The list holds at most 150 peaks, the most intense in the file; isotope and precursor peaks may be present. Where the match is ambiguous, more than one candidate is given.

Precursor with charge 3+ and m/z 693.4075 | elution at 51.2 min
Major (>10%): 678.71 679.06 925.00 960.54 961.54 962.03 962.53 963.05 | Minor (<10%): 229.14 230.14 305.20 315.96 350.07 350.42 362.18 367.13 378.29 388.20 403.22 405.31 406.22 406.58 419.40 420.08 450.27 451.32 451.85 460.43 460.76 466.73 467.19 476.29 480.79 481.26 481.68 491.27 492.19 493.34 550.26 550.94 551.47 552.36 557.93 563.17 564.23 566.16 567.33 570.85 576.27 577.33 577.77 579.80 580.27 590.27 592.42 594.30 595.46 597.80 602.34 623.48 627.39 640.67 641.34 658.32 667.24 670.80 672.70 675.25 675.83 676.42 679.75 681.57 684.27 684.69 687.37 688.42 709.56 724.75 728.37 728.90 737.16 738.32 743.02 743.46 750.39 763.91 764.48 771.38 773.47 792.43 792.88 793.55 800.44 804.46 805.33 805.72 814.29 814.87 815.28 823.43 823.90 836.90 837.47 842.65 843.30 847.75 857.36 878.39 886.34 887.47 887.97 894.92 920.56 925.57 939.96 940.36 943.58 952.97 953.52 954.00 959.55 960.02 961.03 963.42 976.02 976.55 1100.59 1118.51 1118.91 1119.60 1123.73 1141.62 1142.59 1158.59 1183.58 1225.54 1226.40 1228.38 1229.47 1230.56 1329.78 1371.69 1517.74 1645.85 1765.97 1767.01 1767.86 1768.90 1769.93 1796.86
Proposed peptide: (+304.21)-TSTPLRPTPEAATK(+304.21), fairly high, 90%
Molecular formula: C79[13C]14H158N20[15N]4O28; Error: -1.0 ppm; Protein's organism: Streptomyces formicae; Neutral mass: 2077.201 Da; Order taken from the database: S2-T3, P4-R6, P7-T8, E10-A11
Peak identities: 451.32 y1, 460.76 y6++, 480.79 b6++, 552.36 y2, 594.30 b3, 595.46 b3 isotope, 623.48 y3, 687.37 precursor-H2O+++, 743.02 y11++, 763.91 b12++, 823.43 y5, 836.90 y13++, 920.56 y6, 943.58 b6-NH3, 960.54 b6, 1118.51 y8

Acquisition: The sample under study is from Streptomyces formicae. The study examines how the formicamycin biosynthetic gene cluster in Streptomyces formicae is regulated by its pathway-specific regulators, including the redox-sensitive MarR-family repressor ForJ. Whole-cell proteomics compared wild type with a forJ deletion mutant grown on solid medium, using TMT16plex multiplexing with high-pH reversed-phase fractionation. Experimental condition: material: whole-cell biomass; medium: SFM agar; time: 5 days growth. Cleavage enzyme: trypsin. These are CID spectra acquired on Orbitrap Eclipse. Fragment tolerance: 0.5 m/z.